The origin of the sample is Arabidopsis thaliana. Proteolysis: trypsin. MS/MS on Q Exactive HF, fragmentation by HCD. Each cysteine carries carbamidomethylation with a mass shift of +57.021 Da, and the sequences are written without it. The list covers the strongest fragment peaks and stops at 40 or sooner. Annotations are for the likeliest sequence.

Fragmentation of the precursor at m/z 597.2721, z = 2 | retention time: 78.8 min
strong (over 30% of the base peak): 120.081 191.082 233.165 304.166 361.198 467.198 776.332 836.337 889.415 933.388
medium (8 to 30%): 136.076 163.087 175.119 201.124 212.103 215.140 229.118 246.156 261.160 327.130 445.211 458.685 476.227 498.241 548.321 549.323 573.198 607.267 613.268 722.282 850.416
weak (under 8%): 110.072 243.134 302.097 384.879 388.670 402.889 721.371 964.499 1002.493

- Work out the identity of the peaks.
  120.08 → F immonium
175.12 → y1
212.10 → internal-PN
233.17 → a2
261.16 → b2
327.13 → internal-PND
361.20 → y2
458.69 → y7-NH3++
467.20 → y7++
476.23 → y3
573.20 → internal-PNDMD
607.27 → y4
836.34 → y6
933.39 → y7

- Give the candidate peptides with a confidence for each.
  FLPNDMDWR, 0.99